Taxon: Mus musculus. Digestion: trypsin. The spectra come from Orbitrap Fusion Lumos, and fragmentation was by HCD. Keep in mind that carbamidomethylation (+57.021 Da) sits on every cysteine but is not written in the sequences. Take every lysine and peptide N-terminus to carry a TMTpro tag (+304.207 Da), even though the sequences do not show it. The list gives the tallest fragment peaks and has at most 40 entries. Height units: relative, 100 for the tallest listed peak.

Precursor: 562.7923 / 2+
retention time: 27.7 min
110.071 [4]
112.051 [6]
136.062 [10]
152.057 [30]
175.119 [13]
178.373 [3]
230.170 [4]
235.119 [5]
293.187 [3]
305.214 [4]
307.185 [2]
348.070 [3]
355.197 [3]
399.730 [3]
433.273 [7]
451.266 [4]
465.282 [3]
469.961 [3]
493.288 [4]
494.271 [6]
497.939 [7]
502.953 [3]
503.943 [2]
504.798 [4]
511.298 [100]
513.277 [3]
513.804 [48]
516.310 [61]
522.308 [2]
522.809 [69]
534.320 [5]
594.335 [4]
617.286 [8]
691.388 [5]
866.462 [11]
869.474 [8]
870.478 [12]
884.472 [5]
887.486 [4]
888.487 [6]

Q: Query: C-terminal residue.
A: R, arginine.

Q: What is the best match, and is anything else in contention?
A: QT[Phospho]PPAAR
Confidence: 0.95
Runners-up: none

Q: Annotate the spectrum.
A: y1+ at 175.119, tag ion at 305.214, b1+ at 433.273, y5-NH3+ at 494.271, y5+ at 511.298, precursor-H3PO4++ at 513.804, b2-H3PO4+ at 516.310, y6-H3PO4+ at 594.335

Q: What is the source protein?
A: Melanoma-associated antigen D1 (Maged1, Q9QYH6), residues 311 to 317.

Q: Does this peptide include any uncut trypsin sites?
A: No missed cleavages.